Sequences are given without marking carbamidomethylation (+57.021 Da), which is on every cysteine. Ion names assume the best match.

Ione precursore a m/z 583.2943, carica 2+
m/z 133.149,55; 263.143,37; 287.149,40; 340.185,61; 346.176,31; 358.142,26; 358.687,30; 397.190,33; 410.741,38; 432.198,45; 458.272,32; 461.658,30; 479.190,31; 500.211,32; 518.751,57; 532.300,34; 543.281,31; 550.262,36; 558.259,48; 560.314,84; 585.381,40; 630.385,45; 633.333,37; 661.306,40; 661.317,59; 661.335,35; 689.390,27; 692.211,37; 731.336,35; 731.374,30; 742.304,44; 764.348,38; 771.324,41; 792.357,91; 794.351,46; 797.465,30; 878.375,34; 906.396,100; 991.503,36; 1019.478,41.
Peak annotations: 906.40 b7; 792.36 b6; 661.32 b5; 1019.48 b8; 287.15 b2-NH3; 731.37 y6; 358.14 MPE internal
Ranked matches: {"FRMPEMNIK": "confident, 98%"}
Chemical formula: C51H84N14O13S2
Calculated mass: 1164.5784 Da
Error: -3.7 ppm
Intensity explained: 23%
Backbone bonds with an ion: 5 of 8
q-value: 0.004
Observed mass: 1164.574 Da
Residues the ladder does not order: F1-M3, P4-E5

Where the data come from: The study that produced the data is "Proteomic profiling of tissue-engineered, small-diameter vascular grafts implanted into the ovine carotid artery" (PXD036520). This one is from Ovis aries. The digest was prepared with trypsin. Recorded on timsTOF Pro.